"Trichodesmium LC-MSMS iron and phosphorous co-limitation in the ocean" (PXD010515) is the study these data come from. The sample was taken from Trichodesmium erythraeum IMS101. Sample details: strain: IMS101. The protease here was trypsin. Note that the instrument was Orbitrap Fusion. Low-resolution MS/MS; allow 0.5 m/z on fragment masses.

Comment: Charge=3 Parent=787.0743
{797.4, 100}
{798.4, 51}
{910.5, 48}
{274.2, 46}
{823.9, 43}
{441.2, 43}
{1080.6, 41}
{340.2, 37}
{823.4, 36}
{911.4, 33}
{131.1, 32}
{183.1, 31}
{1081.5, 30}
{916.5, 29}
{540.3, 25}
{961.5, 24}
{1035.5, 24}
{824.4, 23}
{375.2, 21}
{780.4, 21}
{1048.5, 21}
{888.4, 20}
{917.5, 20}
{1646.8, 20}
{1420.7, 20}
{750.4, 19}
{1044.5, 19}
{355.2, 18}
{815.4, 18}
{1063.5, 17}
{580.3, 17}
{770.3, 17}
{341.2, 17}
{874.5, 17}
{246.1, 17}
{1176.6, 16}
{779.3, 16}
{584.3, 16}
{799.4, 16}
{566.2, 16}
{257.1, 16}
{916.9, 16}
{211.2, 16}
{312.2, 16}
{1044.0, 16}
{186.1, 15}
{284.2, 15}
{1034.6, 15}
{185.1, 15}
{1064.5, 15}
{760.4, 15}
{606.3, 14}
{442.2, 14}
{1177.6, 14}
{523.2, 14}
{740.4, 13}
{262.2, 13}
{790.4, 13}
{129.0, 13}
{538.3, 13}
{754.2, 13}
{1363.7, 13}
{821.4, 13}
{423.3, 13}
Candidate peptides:
* IC[Carbamidomethyl]PIETPEGPNAGLIGSLANHAK - probable, 90%
Calculated monoisotopic mass: 2358.2002 Da
Bond coverage: 9 of 22
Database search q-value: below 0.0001
Organism: Trichodesmium erythraeum
Precursor neutral mass: 2358.201 Da
Residues the ladder does not order: I1-C2, I4-T6, P7-A12, G13-L14, S17-L18, A19-N20, H21-K23
Ions assigned:
{797.4, 100} <y_8+>
{798.4, 51} <y_8+ 13C>
{910.5, 48} <y_9+>
{274.2, 46} <b_2+>
{823.9, 43} <y_17++>
{441.2, 43} <none>
{1080.6, 41} <y_11+>
{340.2, 37} <none>
{823.4, 36} <none>
{911.4, 33} <y_9+ 13C>
{131.1, 32} <none>
{183.1, 31} <none>
{1081.5, 30} <y_11+ 13C>
{916.5, 29} <none>
{540.3, 25} <y_5+>
{961.5, 24} <none>
{1035.5, 24} <none>
{824.4, 23} <none>
{375.2, 21} <none>
{780.4, 21} <y_8-NH3+>
{1048.5, 21} <none>
{888.4, 20} <none>
{917.5, 20} <none>
{1646.8, 20} <none>
{1420.7, 20} <none>
{750.4, 19} <none>
{1044.5, 19} <none>
{355.2, 18} <y_3+>
{815.4, 18} <none>
{1063.5, 17} <none>
{580.3, 17} <none>
{770.3, 17} <none>
{341.2, 17} <none>
{874.5, 17} <none>
{246.1, 17} <a_2+>
{1176.6, 16} <none>
{779.3, 16} <y_8-H2O+>
{584.3, 16} <none>
{799.4, 16} <none>
{566.2, 16} <none>
{257.1, 16} <none>
{916.9, 16} <none>
{211.2, 16} <none>
{312.2, 16} <none>
{1044.0, 16} <y_21++>
{186.1, 15} <b_3++>
{284.2, 15} <none>
{1034.6, 15} <y_21-H2O++>
{185.1, 15} <none>
{1064.5, 15} <none>
{760.4, 15} <none>
{606.3, 14} <none>
{442.2, 14} <none>
{1177.6, 14} <none>
{523.2, 14} <y_5-NH3+>
{740.4, 13} <y_7+>
{262.2, 13} <none>
{790.4, 13} <none>
{129.0, 13} <none>
{538.3, 13} <none>
{754.2, 13} <none>
{1363.7, 13} <none>
{821.4, 13} <none>
{423.3, 13} <none>